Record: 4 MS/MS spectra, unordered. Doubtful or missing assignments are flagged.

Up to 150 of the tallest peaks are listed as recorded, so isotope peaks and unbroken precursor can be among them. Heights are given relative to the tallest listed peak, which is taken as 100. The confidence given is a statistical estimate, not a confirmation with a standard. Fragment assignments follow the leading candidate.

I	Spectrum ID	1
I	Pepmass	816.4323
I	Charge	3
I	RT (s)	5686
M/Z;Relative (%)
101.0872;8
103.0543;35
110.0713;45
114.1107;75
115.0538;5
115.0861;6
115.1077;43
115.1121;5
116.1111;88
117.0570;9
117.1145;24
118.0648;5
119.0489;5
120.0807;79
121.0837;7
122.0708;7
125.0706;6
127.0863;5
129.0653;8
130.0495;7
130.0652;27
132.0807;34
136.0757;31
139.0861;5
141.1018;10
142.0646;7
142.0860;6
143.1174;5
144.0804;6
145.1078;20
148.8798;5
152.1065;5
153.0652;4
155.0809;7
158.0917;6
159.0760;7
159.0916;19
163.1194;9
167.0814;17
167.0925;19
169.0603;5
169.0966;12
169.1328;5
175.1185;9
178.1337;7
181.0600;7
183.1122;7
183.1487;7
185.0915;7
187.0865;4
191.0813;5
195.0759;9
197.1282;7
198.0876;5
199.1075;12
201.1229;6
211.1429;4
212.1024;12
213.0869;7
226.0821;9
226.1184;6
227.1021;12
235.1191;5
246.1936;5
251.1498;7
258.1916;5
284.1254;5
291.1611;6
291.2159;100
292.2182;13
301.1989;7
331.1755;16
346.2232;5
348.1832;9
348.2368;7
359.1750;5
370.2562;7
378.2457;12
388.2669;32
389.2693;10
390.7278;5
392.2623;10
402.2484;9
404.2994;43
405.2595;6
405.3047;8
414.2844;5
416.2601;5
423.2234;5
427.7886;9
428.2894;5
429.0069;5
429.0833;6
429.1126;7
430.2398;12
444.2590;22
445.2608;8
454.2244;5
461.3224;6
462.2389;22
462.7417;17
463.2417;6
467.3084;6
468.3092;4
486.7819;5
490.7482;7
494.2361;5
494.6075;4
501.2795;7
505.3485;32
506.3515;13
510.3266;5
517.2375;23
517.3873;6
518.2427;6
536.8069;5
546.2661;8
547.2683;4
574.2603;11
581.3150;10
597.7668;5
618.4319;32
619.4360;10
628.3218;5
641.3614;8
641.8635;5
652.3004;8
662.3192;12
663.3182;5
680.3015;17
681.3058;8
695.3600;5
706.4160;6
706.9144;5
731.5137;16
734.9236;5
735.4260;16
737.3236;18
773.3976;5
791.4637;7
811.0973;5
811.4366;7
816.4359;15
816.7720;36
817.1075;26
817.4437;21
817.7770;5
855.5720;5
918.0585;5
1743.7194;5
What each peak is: y1 (291.2159), y2 (404.2994), y3 (505.3485), y4 (618.4319), y5 (731.5137), y10++ (706.4160), y11++ (734.9236), y12++ (791.4637), b2 (331.1755), b4 (517.2375), b5 (680.3015), y9-NH3++ (641.3614), p+++ (816.4359), imm. H (110.0713), imm. Y (136.0757), imm. W (159.0916), whole tag (145.1078), tag reporter (114.1107), tag reporter (115.1077), tag reporter (115.1121), tag reporter (116.1111), tag reporter (117.1145), y1 M+1 (292.2182), y2 M+1 (405.3047), y3 M+1 (506.3515), b4 M+1 (518.2427), y4 M+1 (619.4360), y9-NH3++ M+1 (641.8635), b5 M+1 (681.3058), y10++ M+1 (706.9144), p+++ M+1 (816.7720), p+++ M+2 (817.1075), p+++ M+3 (817.4437)
Sequence: [+144.1021]-ADGEYWLGLQNMH[+57.0215]LLTLK[+144.1021]
Assignment confidence: medium
Lower-ranked matches: [+144.1021]-ADGEYWLGLQNM[+57.0215]HLLTLK[+144.1021] [very low]
The peaks do not settle the modification site.

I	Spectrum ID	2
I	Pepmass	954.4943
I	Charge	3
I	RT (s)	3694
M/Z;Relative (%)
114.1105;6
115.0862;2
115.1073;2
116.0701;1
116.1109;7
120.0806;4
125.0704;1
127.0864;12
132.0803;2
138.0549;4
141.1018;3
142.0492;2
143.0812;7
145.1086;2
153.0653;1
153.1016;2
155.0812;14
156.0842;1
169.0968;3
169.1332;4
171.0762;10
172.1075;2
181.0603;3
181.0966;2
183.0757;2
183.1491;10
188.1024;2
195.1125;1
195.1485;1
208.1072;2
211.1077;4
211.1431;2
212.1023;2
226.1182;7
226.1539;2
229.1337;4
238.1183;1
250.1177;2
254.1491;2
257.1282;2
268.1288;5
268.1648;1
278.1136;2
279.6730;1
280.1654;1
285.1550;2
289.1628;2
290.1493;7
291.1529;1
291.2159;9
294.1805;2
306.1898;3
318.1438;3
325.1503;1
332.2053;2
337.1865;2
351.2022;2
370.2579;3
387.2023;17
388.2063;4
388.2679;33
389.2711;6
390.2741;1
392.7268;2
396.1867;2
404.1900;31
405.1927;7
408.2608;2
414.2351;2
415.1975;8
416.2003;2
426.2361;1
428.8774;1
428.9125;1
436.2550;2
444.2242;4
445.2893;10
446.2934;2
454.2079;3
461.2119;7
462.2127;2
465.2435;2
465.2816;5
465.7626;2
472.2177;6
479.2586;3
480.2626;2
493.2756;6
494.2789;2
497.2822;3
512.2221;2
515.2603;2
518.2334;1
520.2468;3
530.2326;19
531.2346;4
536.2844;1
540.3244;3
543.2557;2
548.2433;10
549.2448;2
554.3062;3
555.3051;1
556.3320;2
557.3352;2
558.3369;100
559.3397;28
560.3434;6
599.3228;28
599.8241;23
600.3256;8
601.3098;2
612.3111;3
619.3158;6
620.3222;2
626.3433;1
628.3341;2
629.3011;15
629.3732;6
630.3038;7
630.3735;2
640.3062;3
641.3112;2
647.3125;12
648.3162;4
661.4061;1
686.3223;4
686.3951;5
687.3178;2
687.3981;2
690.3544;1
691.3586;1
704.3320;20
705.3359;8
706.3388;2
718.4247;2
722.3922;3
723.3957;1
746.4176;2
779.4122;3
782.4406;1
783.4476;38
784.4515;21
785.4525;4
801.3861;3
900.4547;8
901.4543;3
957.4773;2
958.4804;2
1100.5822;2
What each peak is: y1 (291.2159), y2 (388.2679), y3 (445.2893), y4 (558.3369), y4++ (279.6730), y5 (629.3732), y6 (686.3951), y7 (783.4476), y8++ (465.7626), y10 (1100.5822), y11++ (599.3228), b2 (289.1628), b3 (404.1900), b4 (461.2119), b5 (548.2433), b6 (647.3125), b7 (704.3320), b8 (801.3861), b9 (900.4547), b10 (957.4773), y2-H2O (370.2579), y4-H2O (540.3244), y12-NH3++ (619.3158), b5-H2O (530.2326), b6-H2O (629.3011), b7-H2O (686.3223), a5 (520.2468), int GP-CO (127.0864), int PA-CO (141.1018), int P[+15.9949]G-CO (143.0812), int GP (155.0812), int PA (169.0968), int P[+15.9949]G (171.0762), int PI-CO (183.1491), int PP[+15.9949] (211.1077), int PI (211.1431), int GPA (226.1182), int VGP (254.1491), int GPP[+15.9949] (268.1288), int GPI (268.1648), int P[+15.9949]GF (318.1438), int GPP[+15.9949]G (325.1503), int PVGP (351.2022), int PGAP[+15.9949]G (396.1867), int PP[+15.9949]GF (415.1975), int PIGSA (426.2361), int PAGPI (436.2550), int P[+15.9949]GFPG (472.2177), int PVGPAG (479.2586), int PAGPIG (493.2756), int P[+15.9949]GFPGA (543.2557), imm. F (120.0806), whole tag (145.1086), tag reporter (114.1105), tag reporter (115.1073), tag reporter (116.1109), int GP M+1 (156.0842), y2 M+1 (389.2711), y2 M+2 (390.2741), b3 M+1 (405.1927), int PP[+15.9949]GF M+1 (416.2003), y3 M+1 (446.2934), b4 M+1 (462.2127), int PVGPAG M+1 (480.2626), int PAGPIG M+1 (494.2789), b5-H2O M+1 (531.2346), b5 M+1 (549.2448), y4 M+1 (559.3397), y4 M+2 (560.3434), y11++ M+1 (599.8241), y11++ M+2 (600.3256), b6-H2O M+1 (630.3038), y5 M+1 (630.3735), b6 M+1 (648.3162), y6 M+1 (687.3981), b7 M+1 (705.3359), b7 M+2 (706.3388), y7 M+1 (784.4515), y7 M+2 (785.4525), b9 M+1 (901.4543), b10 M+1 (958.4804)
Sequence: [+144.1021]-GSDGSVGPVGPAGPIGSAGPP[+15.9949]GFPGAP[+15.9949]GPK[+144.1021]
Assignment confidence: medium

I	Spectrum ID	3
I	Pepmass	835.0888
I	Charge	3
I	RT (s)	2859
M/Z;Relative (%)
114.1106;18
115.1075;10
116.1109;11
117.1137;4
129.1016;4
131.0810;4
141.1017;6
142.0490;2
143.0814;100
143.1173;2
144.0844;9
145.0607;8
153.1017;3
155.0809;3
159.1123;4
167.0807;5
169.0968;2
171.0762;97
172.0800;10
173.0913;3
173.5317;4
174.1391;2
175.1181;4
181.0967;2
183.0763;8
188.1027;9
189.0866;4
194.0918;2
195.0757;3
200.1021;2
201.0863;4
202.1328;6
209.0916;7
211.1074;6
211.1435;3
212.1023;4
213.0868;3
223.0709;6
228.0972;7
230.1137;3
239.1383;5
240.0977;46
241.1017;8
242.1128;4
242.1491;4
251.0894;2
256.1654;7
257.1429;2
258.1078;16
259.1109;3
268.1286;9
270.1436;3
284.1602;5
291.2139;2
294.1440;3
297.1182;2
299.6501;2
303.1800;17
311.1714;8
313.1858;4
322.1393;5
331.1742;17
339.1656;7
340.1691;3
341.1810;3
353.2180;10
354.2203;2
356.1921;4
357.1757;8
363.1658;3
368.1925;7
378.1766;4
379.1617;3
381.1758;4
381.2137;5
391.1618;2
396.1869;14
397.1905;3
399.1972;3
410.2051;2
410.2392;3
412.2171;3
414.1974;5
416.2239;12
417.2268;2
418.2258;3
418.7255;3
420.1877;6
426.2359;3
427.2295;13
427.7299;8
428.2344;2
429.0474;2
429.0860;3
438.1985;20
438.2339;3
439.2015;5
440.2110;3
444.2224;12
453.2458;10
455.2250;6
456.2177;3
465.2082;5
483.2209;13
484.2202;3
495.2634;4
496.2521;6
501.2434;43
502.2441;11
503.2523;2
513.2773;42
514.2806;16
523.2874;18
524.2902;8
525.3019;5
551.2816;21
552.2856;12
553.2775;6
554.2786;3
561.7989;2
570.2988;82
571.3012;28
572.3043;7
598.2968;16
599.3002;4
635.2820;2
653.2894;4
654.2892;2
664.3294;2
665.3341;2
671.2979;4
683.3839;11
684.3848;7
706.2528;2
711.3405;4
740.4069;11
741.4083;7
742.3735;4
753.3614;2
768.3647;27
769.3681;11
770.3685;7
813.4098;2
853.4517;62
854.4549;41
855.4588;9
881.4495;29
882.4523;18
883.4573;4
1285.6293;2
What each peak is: y1 (175.1181), y3 (303.1800), y4 (416.2239), y5 (513.2773), y5++ (257.1429), y6 (570.2988), y7 (683.3839), y8 (740.4069), y9 (853.4517), y9++ (427.2295), y12++ (561.7989), b1 (202.1328), b2 (331.1742), b3 (444.2224), b4 (501.2434), b5 (598.2968), b6 (711.3405), b7 (768.3647), b8 (881.4495), y4-NH3 (399.1972), y4-NH3++ (200.1021), y5-NH3 (496.2521), y6-NH3 (553.2775), a1 (174.1391), int P[+15.9949]GS-H2O (240.0977), int P[+15.9949]GA (242.1128), int P[+15.9949]GS (258.1078), int P[+15.9949]GP (268.1286), int P[+15.9949]GV (270.1436), int P[+15.9949]GL (284.1602), int PP[+15.9949]GA (339.1656), int GLP[+15.9949]G (341.1810), int P[+15.9949]GSV (357.1757), int P[+15.9949]GPP[+15.9949] (381.1758), int PP[+15.9949]GL (381.2137), int P[+15.9949]GSVG (414.1974), int P[+15.9949]GPP[+15.9949]G (438.1985), int P[+15.9949]GIGP (438.2339), int P[+15.9949]GVP[+15.9949]G (440.2110), int P[+15.9949]GPP[+15.9949]GL (551.2816), tag reporter (114.1106), tag reporter (115.1075), tag reporter (116.1109), tag reporter (117.1137), int P[+15.9949]GS-H2O M+1 (241.1017), int P[+15.9949]GS M+1 (259.1109), int PP[+15.9949]GA M+1 (340.1691), y4 M+1 (417.2268), y9++ M+1 (427.7299), y9++ M+2 (428.2344), int P[+15.9949]GPP[+15.9949]G M+1 (439.2015), b4 M+1 (502.2441), b4 M+2 (503.2523), y5 M+1 (514.2806), int P[+15.9949]GPP[+15.9949]GL M+1 (552.2856), y6-NH3 M+1 (554.2786), y6 M+1 (571.3012), y6 M+2 (572.3043), b5 M+1 (599.3002), y7 M+1 (684.3848), y8 M+1 (741.4083), b7 M+1 (769.3681), b7 M+2 (770.3685), y9 M+1 (854.4549), y9 M+2 (855.4588), b8 M+1 (882.4523), b8 M+2 (883.4573)
Sequence: [+144.1021]-GEP[+15.9949]GPP[+15.9949]GLP[+15.9949]GSVGSP[+15.9949]GVP[+15.9949]GIGPP[+15.9949]GAR
Assignment confidence: medium

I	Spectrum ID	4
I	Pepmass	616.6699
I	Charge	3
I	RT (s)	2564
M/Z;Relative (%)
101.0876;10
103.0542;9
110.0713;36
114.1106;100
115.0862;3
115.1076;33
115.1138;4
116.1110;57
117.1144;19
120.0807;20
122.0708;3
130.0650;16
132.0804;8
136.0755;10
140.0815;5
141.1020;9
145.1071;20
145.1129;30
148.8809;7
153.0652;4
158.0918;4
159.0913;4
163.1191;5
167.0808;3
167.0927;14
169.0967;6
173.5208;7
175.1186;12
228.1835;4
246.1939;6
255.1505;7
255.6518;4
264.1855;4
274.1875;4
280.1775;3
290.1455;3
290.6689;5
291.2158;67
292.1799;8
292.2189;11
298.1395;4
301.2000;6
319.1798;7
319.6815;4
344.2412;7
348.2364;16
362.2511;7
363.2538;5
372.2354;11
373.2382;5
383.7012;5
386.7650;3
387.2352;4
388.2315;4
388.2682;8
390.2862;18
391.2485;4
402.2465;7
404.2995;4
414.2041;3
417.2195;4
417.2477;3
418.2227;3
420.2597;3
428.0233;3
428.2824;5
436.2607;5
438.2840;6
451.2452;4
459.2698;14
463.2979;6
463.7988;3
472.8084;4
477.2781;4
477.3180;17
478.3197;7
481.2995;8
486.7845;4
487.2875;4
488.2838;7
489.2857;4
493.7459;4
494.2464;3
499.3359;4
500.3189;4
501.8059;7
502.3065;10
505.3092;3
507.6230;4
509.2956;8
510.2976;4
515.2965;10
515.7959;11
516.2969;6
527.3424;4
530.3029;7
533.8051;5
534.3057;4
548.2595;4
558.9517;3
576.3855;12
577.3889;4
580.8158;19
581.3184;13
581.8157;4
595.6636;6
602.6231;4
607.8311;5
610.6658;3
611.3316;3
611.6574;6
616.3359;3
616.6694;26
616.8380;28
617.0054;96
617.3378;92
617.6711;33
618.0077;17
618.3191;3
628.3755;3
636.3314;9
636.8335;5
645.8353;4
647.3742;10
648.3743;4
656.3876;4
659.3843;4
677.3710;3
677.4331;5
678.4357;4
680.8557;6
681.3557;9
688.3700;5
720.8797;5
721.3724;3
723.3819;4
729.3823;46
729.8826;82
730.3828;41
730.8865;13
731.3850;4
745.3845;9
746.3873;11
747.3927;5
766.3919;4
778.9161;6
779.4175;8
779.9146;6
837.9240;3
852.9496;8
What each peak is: y1 (291.2158), y2 (390.2862), y3 (477.3180), y4 (576.3855), y5 (677.4331), y6++ (436.2607), y7++ (486.7845), y8++ (515.2965), y9++ (580.8158), y11++ (680.8557), y12++ (729.3823), y13++ (778.9161), b1 (292.1799), b2 (391.2485), y1-NH3 (274.1875), y10-H2O++ (636.3314), a1 (264.1855), p-H2O+++ (610.6658), p+++ (616.6694), int PAE (298.1395), imm. H (110.0713), imm. F (120.0807), tag reporter (114.1106), tag reporter (115.1076), tag reporter (115.1138), tag reporter (116.1110), tag reporter (117.1144), y1 M+1 (292.2189), y3 M+1 (478.3197), y7++ M+1 (487.2875), y8++ M+1 (515.7959), y8++ M+2 (516.2969), y4 M+1 (577.3889), y9++ M+1 (581.3184), y9++ M+2 (581.8157), y10-H2O++ M+1 (636.8335), y5 M+1 (678.4357), y11++ M+1 (681.3557), y13++ M+1 (779.4175), y13++ M+2 (779.9146)
Sequence: [+144.1021]-FVPAEMGTH[+57.0215]TVSVK[+144.1021]
Assignment confidence: fairly high

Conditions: The sample was prepared from Homo sapiens. Pooled tissue disrupted in liquid nitrogen, lysed in 0.5% SDS/100 mM TEAB, BCA assay; serum pooled and depleted with MARS-14 column; iTRAQ labelling; LC-MS/MS on LTQ Orbitrap. Conditions of this sample: material: brain vessel tissue; groups in itraq mix: control and three intracranial aneurysm subgroups (pooled). The protease used was trypsin. MS2 spectra: HCD, acquired on LTQ Orbitrap.